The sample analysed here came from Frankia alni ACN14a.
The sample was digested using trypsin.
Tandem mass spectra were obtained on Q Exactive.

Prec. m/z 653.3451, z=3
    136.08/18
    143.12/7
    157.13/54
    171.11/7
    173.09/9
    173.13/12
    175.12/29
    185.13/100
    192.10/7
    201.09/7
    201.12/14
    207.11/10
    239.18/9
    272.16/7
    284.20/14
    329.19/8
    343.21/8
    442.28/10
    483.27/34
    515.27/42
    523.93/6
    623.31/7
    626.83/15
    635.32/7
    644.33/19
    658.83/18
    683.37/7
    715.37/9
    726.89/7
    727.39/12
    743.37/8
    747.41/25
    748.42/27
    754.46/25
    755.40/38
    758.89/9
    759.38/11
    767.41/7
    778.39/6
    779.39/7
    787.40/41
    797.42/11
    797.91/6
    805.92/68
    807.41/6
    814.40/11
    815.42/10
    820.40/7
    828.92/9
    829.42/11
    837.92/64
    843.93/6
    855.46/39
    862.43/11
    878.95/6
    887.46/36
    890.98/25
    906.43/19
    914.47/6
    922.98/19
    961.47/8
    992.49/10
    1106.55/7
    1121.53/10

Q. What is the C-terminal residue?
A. Arginine, symbol R.

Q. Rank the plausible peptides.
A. IAVTGSIATDHLM(+15.99)RFPGR (99%)

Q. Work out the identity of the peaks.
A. internal AV-CO 143.12 | a2 157.13 | internal AV 171.11 | internal AT 173.09 | internal VT-CO 173.13 | y1 175.12 | b2 185.13 | internal VT 201.12 | internal AVT 272.16 | b3 284.20 | y3 329.19 | y8-CH4SO²⁺ 483.27 | y8²⁺ 515.27 | y10²⁺ 623.31 | y11-CH4SO²⁺ 626.83 | y11²⁺ 658.83 | y12-CH4SO²⁺ 683.37 | y12²⁺ 715.37 | y13-CH4SO²⁺ 726.89 | y13-CH4SO²⁺ M+1 727.39 | y14-CH4SO²⁺ 755.40 | y13²⁺ 758.89 | y13²⁺ M+1 759.38 | y14-H2O²⁺ 778.39 | y6 779.39 | y14²⁺ 787.40 | y15-CH4SO²⁺ 805.92 | b15²⁺ 815.42 | y15-H2O²⁺ 828.92 | y15-H2O²⁺ M+1 829.42 | y15²⁺ 837.92 | y16-CH4SO²⁺ 855.46 | y16-NH3²⁺ 878.95 | y16²⁺ 887.46 | y17-CH4SO²⁺ 890.98 | y17²⁺ 922.98